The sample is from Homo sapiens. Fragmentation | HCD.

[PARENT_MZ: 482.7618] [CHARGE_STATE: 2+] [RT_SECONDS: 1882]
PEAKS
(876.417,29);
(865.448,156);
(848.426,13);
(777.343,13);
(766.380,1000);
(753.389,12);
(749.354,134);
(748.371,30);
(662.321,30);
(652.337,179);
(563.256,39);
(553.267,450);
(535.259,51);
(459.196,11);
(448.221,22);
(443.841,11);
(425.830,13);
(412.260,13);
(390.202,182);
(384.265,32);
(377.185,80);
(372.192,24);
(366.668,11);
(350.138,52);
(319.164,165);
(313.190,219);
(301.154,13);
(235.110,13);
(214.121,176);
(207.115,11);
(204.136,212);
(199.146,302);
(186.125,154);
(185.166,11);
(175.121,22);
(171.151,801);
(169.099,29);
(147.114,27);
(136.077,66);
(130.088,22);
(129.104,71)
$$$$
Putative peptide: VVNVYADGK (prob. 99%)
Monoisotopic mass: 963.5025 Da
Error: +6.7 ppm
Explained intensity: 95%
Residues whose order the peaks leave open: none
Assigned peaks:
- 129.104: y1-H2O
- 130.088: y1-NH3
- 136.077: imm Y
- 147.114: y1
- 171.151: a2
- 186.125: y2-H2O
- 199.146: b2
- 204.136: y2
- 207.115: internal YA-CO
- 214.121: internal VN
- 235.110: internal YA
- 301.154: y3-H2O
- 313.190: b3
- 319.164: y3
- 350.138: internal YAD
- 372.192: y4-H2O
- 377.185: internal NVY
- 384.265: a4
- 390.202: y4
- 412.260: b4
- 448.221: internal NVYA
- 535.259: y5-H2O
- 553.267: y5
- 652.337: y6
- 748.371: y7-H2O
- 749.354: y7-NH3
- 766.380: y7
- 848.426: y8-NH3
- 865.448: y8